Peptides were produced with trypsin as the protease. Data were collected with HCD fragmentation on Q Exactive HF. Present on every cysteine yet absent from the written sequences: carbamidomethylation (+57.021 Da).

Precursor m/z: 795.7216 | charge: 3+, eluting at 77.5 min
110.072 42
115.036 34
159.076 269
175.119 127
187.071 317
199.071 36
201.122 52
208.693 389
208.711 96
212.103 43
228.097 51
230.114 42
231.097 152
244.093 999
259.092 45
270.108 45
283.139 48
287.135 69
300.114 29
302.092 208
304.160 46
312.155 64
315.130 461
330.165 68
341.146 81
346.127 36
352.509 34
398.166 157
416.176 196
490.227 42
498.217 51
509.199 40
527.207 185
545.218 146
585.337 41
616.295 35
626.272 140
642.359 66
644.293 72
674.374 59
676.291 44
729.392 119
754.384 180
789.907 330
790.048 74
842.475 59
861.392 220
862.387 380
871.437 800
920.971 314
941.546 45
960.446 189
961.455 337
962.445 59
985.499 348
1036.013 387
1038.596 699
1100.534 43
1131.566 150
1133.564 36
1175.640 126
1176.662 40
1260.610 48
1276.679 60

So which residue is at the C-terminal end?
That is arginine (R).

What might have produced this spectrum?
DAGATEVYACATHPVLSGPAIER [99%]

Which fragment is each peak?
110.072 Imm-H; 159.076 a(2)+; 175.119 y(1)+; 187.071 b(2)+; 201.122 LS internal; 212.103 GAT-H2O internal; 230.114 GAT internal; 231.097 TE internal; 244.093 b(3)+; 287.135 y(2)-NH3+; 304.160 y(2)+; 312.155 TEV-H2O internal; 315.130 b(4)+; 330.165 TEV internal; 398.166 b(5)-H2O+; 416.176 b(5)+; 527.207 b(6)-H2O+; 545.218 b(6)+; 585.337 y(5)+; 616.295 a(7)+; 626.272 b(7)-H2O+; 642.359 y(6)+; 644.293 b(7)+; 674.374 y(13)++; 729.392 y(7)+; 754.384 y(14)++; 789.907 y(15)++; 790.048 prec-NH3+++; 842.475 y(8)+; 871.437 y(16)++; 920.971 y(17)++; 941.546 y(9)+; 985.499 y(18)++; 1036.013 y(19)++; 1038.596 y(10)+; 1175.640 y(11)+; 1276.679 y(12)+

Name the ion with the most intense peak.
m/z 244.093 is due to b(3)+, that is, the first 3 residues (DAG), charge 1+.

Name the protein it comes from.
Ribose-phosphate pyrophosphokinase (prs, A0A3Q8CSB6, Liquorilactobacillus hordei), residues 243 to 265.

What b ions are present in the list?
b2, b3, b4, b5, b6 and b7.